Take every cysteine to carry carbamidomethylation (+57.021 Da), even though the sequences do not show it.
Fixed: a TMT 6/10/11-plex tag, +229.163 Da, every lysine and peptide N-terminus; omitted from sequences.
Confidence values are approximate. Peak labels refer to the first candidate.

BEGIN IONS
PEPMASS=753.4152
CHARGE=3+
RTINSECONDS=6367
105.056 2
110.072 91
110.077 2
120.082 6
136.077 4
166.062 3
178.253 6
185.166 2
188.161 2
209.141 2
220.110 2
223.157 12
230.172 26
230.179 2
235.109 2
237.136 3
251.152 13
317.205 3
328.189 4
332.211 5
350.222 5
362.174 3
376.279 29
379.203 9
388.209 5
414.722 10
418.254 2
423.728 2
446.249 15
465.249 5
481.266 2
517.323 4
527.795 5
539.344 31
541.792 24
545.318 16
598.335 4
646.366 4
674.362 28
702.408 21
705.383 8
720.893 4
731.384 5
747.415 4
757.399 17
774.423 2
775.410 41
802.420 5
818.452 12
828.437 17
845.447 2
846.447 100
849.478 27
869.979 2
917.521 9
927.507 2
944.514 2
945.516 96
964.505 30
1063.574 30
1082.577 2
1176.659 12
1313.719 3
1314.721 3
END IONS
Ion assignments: H immonium at 110.07, F immonium at 120.08, Y immonium at 136.08, internal VH-CO at 209.14, internal HL-CO at 223.16, whole tag at 230.17, internal VH at 237.14, internal HL at 251.15, b1 at 317.21, internal LVD at 328.19, internal VHL at 350.22, internal VDF at 362.17, y1 at 376.28, a2 at 418.25, b2 at 446.25, internal HLVD at 465.25, a3 at 517.32, y2 at 539.34, b8++ at 541.79, b3 at 545.32, b9++ at 598.34, a4 at 646.37, b4 at 674.36, y3 at 702.41, b11++ at 705.38, parent-H2O+++ at 747.42, b5-H2O at 757.40, b5 at 775.41, a6 at 818.45, b6-H2O at 828.44, b6 at 846.45, y4 at 849.48, a7 at 917.52, b7-H2O at 927.51, b7 at 945.52, y5 at 964.51, y6 at 1063.57, b8 at 1082.58, y7 at 1176.66, y8 at 1313.72, y8 M+1 at 1314.72
Sequence: SEVETAVHLVDFYYK, probability 99%
Mods: only the fixed ones
Calculated monoisotopic mass: 2257.2036 Da
Precursor mass error: +8.9 ppm
Backbone bonds with an ion: 14 of 14
Protein: Methyl-accepting chemotaxis sensory transducer with Cache sensor (Dhaf_3478, B8FQ35)
Location: 56-70
Residues whose order the peaks leave open: none

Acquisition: Sample species: Desulfitobacterium hafniense DCB-2. Experimental condition: strain: DCB-2; material: cells; extract: OFF-Gel peptide fraction; fraction: 02. Protease used: trypsin. The peptide ions were fragmented by HCD; the mass spectrometer was Orbitrap Fusion Lumos.